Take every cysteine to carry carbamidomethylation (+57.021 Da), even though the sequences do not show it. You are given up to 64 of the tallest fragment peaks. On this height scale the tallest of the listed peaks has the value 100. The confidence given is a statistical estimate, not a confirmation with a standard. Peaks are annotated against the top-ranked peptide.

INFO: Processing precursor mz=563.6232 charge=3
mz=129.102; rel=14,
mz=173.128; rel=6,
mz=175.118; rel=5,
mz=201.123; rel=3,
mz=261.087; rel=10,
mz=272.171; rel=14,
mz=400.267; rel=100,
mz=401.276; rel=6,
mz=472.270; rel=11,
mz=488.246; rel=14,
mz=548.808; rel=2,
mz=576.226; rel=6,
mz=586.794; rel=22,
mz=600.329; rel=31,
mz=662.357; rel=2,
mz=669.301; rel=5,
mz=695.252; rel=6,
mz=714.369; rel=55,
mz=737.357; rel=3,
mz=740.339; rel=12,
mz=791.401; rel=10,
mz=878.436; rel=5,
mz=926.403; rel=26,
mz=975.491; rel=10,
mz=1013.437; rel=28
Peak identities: 129.10: y1-H2O, 201.12: b3²⁺, 400.27: y3, 472.27: b4, 488.25: y8²⁺, 576.23: internal-PSEFD, 600.33: b5, 662.36: y5, 714.37: b6, 791.40: y6, 878.44: y7, 975.49: y8
Plausible peptides:
1. RLMAQNPSEFDPRK	99%
PTMs: none | Precursor error: +0.8 ppm | Matched intensity: 64% | Bond coverage: 8 of 13 | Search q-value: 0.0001 | Protein match: Fructose-1,6-bisphosphate aldolase (fba, Q88D67) | Protein positions: 290-303 | Measured neutral mass: 1687.848 Da

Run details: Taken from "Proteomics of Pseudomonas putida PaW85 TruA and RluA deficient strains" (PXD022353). Sample species: Pseudomonas putida KT2440. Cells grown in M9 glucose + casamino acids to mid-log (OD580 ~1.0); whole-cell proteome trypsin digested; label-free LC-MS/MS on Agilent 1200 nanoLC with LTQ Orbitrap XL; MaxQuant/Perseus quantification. The sample: strain: PaW85 (KT2440 isogenic); material: whole cells; genotype: truA deletion; medium: M9 glucose + casamino acids; time: mid-log phase. enzyme=trypsin. Instrument = LTQ Orbitrap XL.